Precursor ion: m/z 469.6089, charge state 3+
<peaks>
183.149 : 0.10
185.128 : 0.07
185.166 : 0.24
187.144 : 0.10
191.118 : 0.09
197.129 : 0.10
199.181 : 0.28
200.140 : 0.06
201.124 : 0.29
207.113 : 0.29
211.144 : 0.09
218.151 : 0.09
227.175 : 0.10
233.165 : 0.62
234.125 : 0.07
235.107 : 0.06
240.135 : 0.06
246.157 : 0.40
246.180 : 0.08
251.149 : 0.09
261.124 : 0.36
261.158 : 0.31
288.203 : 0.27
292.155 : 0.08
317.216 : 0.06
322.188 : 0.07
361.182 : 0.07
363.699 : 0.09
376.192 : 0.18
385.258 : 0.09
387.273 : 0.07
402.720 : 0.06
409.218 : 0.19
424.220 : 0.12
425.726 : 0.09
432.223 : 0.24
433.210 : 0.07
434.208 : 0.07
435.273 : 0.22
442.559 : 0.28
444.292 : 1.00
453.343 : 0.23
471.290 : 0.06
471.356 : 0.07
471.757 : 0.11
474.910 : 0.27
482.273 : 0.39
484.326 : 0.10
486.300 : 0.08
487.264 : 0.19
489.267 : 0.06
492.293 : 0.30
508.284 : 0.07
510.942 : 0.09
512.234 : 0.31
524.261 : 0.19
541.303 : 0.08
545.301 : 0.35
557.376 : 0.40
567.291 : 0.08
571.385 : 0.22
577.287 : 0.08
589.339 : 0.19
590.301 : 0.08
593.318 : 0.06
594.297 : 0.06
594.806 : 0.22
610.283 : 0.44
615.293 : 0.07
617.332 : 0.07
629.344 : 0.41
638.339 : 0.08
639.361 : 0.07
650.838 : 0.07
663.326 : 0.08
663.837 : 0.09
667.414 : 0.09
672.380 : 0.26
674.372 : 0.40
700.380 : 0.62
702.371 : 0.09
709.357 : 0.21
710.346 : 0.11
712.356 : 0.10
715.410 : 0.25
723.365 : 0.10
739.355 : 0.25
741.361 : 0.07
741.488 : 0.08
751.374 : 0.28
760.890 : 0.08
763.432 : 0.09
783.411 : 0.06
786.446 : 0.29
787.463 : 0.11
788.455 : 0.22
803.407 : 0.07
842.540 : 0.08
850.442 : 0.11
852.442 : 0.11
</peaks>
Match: AKDHGLEVLGLVR
Reliability: 90%
Elemental formula: C62H107N19O18
Monoisotopic mass: 1405.8041 Da
Intensity explained: 13%
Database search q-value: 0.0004
Protein: U8 snoRNA-decapping enzyme (NUDT16, Q96DE0)
Organism: Homo sapiens
Neutral mass: 1405.805 Da
Ions assigned:
ion	m/z
b2	200.140
b7^2	376.192
y3	387.273
b8^2	425.726
y4	444.292
y5	557.376
b7	751.374
b8	850.442

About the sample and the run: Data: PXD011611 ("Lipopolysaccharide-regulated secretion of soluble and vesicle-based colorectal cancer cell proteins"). organism=Homo sapiens. Conditions of this sample: health: colorectal cancer. Protease: trypsin. Note that the data were acquired on Q Exactive with HCD fragmentation.